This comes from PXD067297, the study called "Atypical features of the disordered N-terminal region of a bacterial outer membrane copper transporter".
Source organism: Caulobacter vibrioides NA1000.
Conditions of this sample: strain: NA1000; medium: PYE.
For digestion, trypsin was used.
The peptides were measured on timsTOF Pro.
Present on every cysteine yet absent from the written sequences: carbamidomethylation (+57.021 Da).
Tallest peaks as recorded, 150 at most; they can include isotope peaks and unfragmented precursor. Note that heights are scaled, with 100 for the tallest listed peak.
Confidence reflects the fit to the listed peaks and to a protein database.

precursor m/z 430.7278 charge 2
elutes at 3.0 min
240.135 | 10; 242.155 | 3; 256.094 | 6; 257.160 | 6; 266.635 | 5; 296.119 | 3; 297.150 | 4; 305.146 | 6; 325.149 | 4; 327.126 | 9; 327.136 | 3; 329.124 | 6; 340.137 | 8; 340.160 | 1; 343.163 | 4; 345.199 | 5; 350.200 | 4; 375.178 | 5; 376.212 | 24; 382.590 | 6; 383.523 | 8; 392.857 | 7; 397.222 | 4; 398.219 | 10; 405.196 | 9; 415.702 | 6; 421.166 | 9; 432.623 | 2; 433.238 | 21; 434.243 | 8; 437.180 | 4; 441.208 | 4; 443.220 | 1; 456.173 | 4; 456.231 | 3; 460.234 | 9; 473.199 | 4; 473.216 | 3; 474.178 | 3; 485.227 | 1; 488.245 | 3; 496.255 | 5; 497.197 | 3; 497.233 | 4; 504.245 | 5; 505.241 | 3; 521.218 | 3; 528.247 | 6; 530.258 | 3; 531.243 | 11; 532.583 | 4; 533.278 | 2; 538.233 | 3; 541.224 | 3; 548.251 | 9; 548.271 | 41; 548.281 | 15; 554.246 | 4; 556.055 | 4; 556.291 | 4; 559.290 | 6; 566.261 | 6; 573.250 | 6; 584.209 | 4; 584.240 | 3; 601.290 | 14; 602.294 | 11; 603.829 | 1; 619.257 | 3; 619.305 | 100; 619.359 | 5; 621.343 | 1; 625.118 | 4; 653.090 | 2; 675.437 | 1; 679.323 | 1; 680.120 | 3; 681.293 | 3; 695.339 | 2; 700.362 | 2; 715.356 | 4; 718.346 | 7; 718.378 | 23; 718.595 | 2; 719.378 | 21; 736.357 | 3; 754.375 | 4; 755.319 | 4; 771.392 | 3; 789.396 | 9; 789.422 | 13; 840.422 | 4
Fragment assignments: y3 at 376.212, y4 at 433.238, y5 at 548.271, y6 at 619.305, y7 at 718.378, y8 at 789.422, b3 at 242.155, b6 at 485.227, y2-H2O at 257.160, y5-H2O at 530.258, y5-NH3 at 531.243, y6-H2O at 601.290, y7-H2O at 700.362, y8-H2O at 771.392, int VADG at 343.163, y4 M+1 at 434.243, y6-H2O M+1 at 602.294, y7 M+1 at 719.378
Candidates, best first:
- AAVADGTQK (very strong)
Modified residues: none
Molecular formula: C35H61N11O14
Precursor mass error: +1.3 ppm
Taxon: Caulobacter vibrioides
Precursor neutral mass: 859.441 Da
Residues whose order the peaks leave open: T7-K9